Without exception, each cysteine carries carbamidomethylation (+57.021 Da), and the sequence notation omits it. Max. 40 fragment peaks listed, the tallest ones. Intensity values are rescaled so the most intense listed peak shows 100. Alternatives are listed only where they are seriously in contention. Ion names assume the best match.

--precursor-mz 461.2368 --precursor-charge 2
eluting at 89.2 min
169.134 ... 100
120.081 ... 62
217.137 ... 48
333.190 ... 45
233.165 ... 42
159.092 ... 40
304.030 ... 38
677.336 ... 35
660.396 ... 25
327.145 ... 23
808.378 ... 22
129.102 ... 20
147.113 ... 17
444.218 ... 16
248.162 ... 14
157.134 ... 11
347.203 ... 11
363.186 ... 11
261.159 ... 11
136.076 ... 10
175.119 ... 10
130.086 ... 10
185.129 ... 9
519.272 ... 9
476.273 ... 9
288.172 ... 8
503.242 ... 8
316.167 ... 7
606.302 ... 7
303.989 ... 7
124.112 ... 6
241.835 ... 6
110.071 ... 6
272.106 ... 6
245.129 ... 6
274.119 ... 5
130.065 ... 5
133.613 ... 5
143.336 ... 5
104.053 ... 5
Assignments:
a2	217.137
y2	333.190
W immonium	159.092
y5	677.336
y6	808.378
y1-H2O	129.102
y1	147.113
y1-NH3	130.086
y3	519.272
a3	288.172
b3	316.167
y4	606.302
b2	245.129
M immonium	104.053
Peptide: LMASWWK
Reliability: high, 99%
Modifications: none
Calculated monoisotopic mass: 920.4578 Da
Error: +1.3 ppm
Intensity explained: 37%
Cleavages seen: 6 of 6
From protein: D-lactate dehydrogenase (cytochrome) (HCBAA847_2221, A0AAI8MQB9)
Protein positions: 377-383
Measured neutral mass: 920.459 Da
Residues whose order the peaks leave open: none

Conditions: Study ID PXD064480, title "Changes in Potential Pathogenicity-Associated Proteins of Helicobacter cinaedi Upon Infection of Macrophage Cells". Species of origin: Helicobacter cinaedi CCUG 18818 = ATCC BAA-847. Sample conditions: strain: ATCC BAA-847. The peptides result from digestion with trypsin. Measurements were performed with Q Exactive HF as the instrument.